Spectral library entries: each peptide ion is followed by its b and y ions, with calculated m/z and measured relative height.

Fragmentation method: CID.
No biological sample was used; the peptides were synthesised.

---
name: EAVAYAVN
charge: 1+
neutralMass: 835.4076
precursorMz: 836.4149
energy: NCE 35
mz: [371.193,466.230,534.256,537.267,605.293,636.335,704.361]
intensity: [20,60,130,50,539,30,999]
annotation: ["b(4)","y(4)","b(5)","y(5)","b(6)","y(6)","b(7)"]

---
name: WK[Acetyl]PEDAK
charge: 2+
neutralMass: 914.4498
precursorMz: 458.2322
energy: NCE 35
mz: [147.113,218.150,333.177,357.192,559.272,583.287,698.314,729.378,769.352]
intensity: [20,320,20,659,999,10,360,40,20]
annotation: ["y(1)","y(2)","y(3)","b(2)","y(5)","b(4)","b(5)","y(6)","b(6)"]

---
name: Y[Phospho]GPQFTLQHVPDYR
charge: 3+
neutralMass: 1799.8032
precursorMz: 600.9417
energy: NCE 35
mz: [227.108,275.635,301.058,325.169,338.182,393.698,398.111,453.209,457.728,514.270,526.170,550.262,564.793,576.747,626.282,638.328,649.330,673.238,674.808,702.357,732.321,750.883,774.286,779.394,786.389,813.853,887.370,1015.428,1152.487,1251.556]
intensity: [20,20,30,10,599,60,20,10,70,250,250,360,759,80,190,999,40,210,10,120,450,200,60,130,60,40,30,40,10,10]
annotation: ["y(3)++","y(4)++","b(2)","y(5)++","y(2)","y(6)++","b(3)","y(3)","y(7)++","y(8)++","b(4)","y(4)","y(9)++","b(9)++","b(10)++","y(10)++","y(5)","b(5)","b(11)++","y(11)++","b(12)++","y(12)++","b(6)","y(13)++","y(6)","b(13)++","b(7)","b(8)","b(9)","b(10)"]

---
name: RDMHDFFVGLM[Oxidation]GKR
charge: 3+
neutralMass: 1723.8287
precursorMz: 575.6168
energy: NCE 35
mz: [175.119,270.621,272.135,303.214,310.681,328.134,339.192,360.235,388.726,401.669,403.176,462.260,475.203,507.271,524.737,535.794,540.235,553.248,593.308,609.790,620.355,655.262,661.837,677.376,683.308,711.818,727.358,775.866,776.445,784.871,802.330,923.513,949.398,1048.467,1070.582]
intensity: [86,86,143,29,29,514,114,171,200,657,86,171,970,228,457,514,228,571,86,57,171,400,86,999,143,57,114,143,542,114,228,228,228,57,29]
annotation: ["y(1)","b(4)++","b(2)","y(2)","y(5)++","b(5)++","y(6)++","y(3)","y(7)++","b(6)++","b(3)","y(8)++","b(7)++","y(4)","b(8)++","y(9)++","b(4)","b(9)++","y(10)++","b(10)++","y(5)","b(5)","y(11)++","y(6)","b(11)++","b(12)++","y(12)++","b(13)++","y(7)","y(13)++","b(6)","y(8)","b(7)","b(8)","y(9)"]

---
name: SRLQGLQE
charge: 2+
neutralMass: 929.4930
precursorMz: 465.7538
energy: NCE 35
mz: [148.060,244.140,276.119,328.198,357.224,389.203,392.227,422.238,446.225,485.283,542.305,574.283,655.389,687.367,783.447]
intensity: [280,130,480,130,80,50,809,140,400,679,60,80,999,140,999]
annotation: ["y(1)","b(2)","y(2)","b(6)++","b(3)","y(3)","b(7)++","y(7)++","y(4)","b(4)","b(5)","y(5)","b(6)","y(6)","b(7)"]

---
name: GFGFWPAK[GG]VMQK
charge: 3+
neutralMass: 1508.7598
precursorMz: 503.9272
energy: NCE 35
mz: [205.097,262.119,374.213,406.212,409.187,458.258,551.297,552.785,595.266,624.832,653.342,682.334,747.418,915.508]
intensity: [60,20,20,20,20,100,160,30,20,90,999,10,10,30]
annotation: ["b(2)","b(3)","y(5)++","y(3)","b(4)","y(7)++","y(8)++","b(9)++","b(5)","y(9)++","y(10)++","b(11)++","y(5)","y(7)"]

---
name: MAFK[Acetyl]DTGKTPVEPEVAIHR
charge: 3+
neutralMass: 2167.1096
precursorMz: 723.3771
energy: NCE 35
mz: [260.633,298.187,312.178,318.147,350.153,362.709,397.181,411.235,425.262,461.229,475.756,496.299,511.752,520.259,525.291,560.279,573.817,595.367,609.813,624.341,635.286,674.334,688.388,716.899,736.333,767.423,787.382,793.355,821.463,824.936,836.916,872.435,909.989,921.450,950.505,983.523,997.506,1019.042,1022.498,1049.574,1119.550,1146.627,1218.619,1247.674,1347.661]
intensity: [20,20,80,50,50,10,40,649,90,20,40,210,50,80,50,40,240,230,260,110,100,390,70,80,30,240,50,80,999,290,70,100,210,100,280,160,130,40,240,80,20,80,110,20,310]
annotation: ["b(4)++","y(5)++","y(2)","b(5)++","b(3)","y(6)++","b(7)++","y(7)++","y(3)","b(8)++","y(8)++","y(4)","b(9)++","b(4)","y(9)++","b(10)++","y(10)++","y(5)","b(11)++","y(11)++","b(5)","b(12)++","y(12)++","y(13)++","b(6)","y(14)++","b(14)++","b(7)","y(7)","y(15)++","b(15)++","b(16)++","y(16)++","b(8)","y(8)","y(17)++","b(18)++","y(18)++","b(9)","y(9)","b(10)","y(10)","b(11)","y(11)","b(12)"]

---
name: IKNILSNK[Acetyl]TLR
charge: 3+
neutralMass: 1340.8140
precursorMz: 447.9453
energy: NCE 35
mz: [175.119,242.186,280.182,288.203,291.702,335.218,337.203,356.229,380.719,389.251,392.240,437.261,469.313,477.293,493.803,527.816,550.825,559.356,582.397,584.358,614.872,669.429,673.399,760.431,783.472,873.515]
intensity: [80,90,100,100,120,40,180,30,999,500,60,320,250,230,30,70,140,240,420,40,260,90,160,250,30,40]
annotation: ["y(1)","b(2)","y(4)++","y(2)","b(5)++","b(6)++","y(5)++","b(3)","y(6)++","y(3)","b(7)++","y(7)++","b(4)","b(8)++","y(8)++","b(9)++","y(9)++","y(4)","b(5)","b(10)++","y(10)++","b(6)","y(5)","y(6)","b(7)","y(7)"]

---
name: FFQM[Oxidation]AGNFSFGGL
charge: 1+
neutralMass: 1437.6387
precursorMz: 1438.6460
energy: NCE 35
mz: [423.203,480.245,570.238,627.314,641.275,698.297,741.357,798.378,812.340,869.415,959.408,1016.451,1046.440,1144.509,1193.508,1250.530,1291.578,1307.551]
intensity: [12,23,46,35,93,46,70,197,325,407,859,395,360,488,999,476,81,500]
annotation: ["b(3)","y(5)","b(4)","y(6)","b(5)","b(6)","y(7)","y(8)","b(7)","y(9)","b(8)","y(10)","b(9)","y(11)","b(10)","b(11)","y(12)","b(12)"]

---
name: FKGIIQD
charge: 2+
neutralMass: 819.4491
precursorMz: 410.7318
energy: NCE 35
mz: [134.045,223.642,262.103,276.171,280.184,333.192,337.198,344.213,375.187,446.276,488.271,545.293,559.360,673.388,687.419]
intensity: [226,43,440,526,97,43,64,719,763,634,21,387,967,64,999]
annotation: ["y(1)","b(4)++","y(2)","b(2)","b(5)++","b(3)","y(6)++","b(6)++","y(3)","b(4)","y(4)","y(5)","b(5)","y(6)","b(6)"]

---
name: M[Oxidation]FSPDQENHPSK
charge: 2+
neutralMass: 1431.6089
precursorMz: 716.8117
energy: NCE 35
mz: [234.145,295.111,331.198,382.143,468.257,477.717,526.244,569.760,582.299,594.223,600.243,643.759,839.401,851.324,954.428,965.367,1051.480,1102.426,1138.512,1285.581,1286.511]
intensity: [20,380,300,230,50,20,80,350,110,110,20,40,220,30,40,40,999,340,290,20,30]
annotation: ["y(2)","b(2)","y(3)","b(3)","y(4)","y(8)++","y(9)++","y(10)++","y(5)","b(5)","b(10)++","b(11)++","y(7)","b(7)","y(8)","b(8)","y(9)","b(9)","y(10)","y(11)","b(11)"]

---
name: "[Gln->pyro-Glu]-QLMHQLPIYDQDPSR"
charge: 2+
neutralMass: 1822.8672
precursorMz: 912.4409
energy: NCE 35
mz: [359.204,416.213,440.693,474.231,493.223,497.235,545.762,554.286,602.289,611.800,621.281,666.333,675.829,717.316,733.343,734.365,781.869,800.383,825.385,831.418,856.925,880.380,944.502,993.464,1090.516,1107.566,1203.600,1222.593,1331.659,1350.651,1465.678,1468.718,1649.763]
intensity: [250,10,10,10,130,20,30,10,140,40,490,50,20,120,20,559,100,30,30,40,60,370,70,10,999,50,220,150,70,20,270,20,10]
annotation: ["y(3)","b(7)++","y(7)++","y(4)","b(4)","y(8)++","y(9)++","b(9)++","y(5)","b(10)++","b(5)","y(11)++","b(11)++","y(6)","b(12)++","b(6)","b(13)++","y(13)++","b(14)++","b(7)","y(14)++","y(7)","b(8)","y(8)","y(9)","b(9)","y(10)","b(10)","y(11)","b(11)","b(12)","y(12)","b(14)"]

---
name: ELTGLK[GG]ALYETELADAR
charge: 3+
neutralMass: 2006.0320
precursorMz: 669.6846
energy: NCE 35
mz: [243.134,246.156,273.156,337.677,344.182,361.183,378.716,388.201,401.203,414.235,432.220,452.722,470.777,514.287,534.254,545.304,552.308,590.796,616.830,626.314,674.347,731.875,747.383,756.425,775.394,788.417,803.925,823.935,827.462,832.436,881.449,882.960,904.437,916.967,939.502,940.546,1067.500,1103.609,1180.584,1232.652]
intensity: [90,430,10,40,40,490,20,110,100,20,849,60,40,240,270,999,70,180,210,350,80,260,450,120,500,460,140,190,100,180,190,819,440,80,50,190,110,60,10,70]
annotation: ["b(2)","y(2)","y(5)++","y(6)++","b(3)","y(3)","b(6)++","y(7)++","b(4)","b(7)++","y(4)","y(8)++","b(8)++","b(5)","y(9)++","y(5)","b(9)++","y(10)++","b(10)++","y(11)++","y(6)","b(12)++","y(12)++","b(6)","y(7)","b(13)++","y(13)++","b(14)++","b(7)","y(14)++","b(15)++","y(15)++","y(8)","b(16)++","y(16)++","b(8)","y(9)","b(9)","y(10)","b(10)"]

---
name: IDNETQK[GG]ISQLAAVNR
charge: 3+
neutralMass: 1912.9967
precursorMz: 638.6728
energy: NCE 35
mz: [229.118,289.162,343.161,386.227,388.230,429.743,459.267,472.204,486.285,528.770,530.305,572.286,573.251,607.354,643.389,671.383,692.857,701.310,721.907,728.376,763.894,771.447,786.429,813.428,843.450,858.479,870.450,900.964,943.448,971.563,1056.532,1143.564,1271.623]
intensity: [30,80,20,10,300,90,709,130,80,80,999,80,100,140,90,60,330,200,80,290,90,150,80,70,300,170,30,110,90,30,140,30,20]
annotation: ["b(2)","y(2)","b(3)","y(7)++","y(3)","y(8)++","y(4)","b(4)","y(9)++","b(8)++","y(5)","b(9)++","b(5)","y(10)++","y(6)","y(11)++","b(11)++","b(6)","y(12)++","b(12)++","b(13)++","y(7)","y(13)++","b(14)++","y(14)++","y(8)","b(15)++","y(15)++","b(7)","y(9)","b(8)","b(9)","b(10)"]